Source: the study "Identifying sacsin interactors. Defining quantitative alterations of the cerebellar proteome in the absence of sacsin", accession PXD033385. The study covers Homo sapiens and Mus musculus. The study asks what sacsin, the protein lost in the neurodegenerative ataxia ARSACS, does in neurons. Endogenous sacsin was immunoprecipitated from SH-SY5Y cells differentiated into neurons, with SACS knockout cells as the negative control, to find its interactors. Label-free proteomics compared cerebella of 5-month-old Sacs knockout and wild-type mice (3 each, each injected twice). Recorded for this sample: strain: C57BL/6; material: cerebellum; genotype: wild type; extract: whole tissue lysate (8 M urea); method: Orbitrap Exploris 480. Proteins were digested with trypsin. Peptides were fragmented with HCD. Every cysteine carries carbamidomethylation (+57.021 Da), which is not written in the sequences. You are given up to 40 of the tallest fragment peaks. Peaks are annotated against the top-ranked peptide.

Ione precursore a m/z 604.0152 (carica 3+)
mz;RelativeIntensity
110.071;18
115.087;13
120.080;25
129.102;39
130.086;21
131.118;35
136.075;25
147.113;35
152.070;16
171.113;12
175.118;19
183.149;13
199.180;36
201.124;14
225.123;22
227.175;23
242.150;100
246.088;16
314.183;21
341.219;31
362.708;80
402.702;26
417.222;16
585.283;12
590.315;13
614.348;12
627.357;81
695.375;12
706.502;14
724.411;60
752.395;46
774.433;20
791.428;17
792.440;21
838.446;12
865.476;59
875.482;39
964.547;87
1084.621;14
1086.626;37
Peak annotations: none made
ID: no reliable match
Observed mass: 1809.024 Da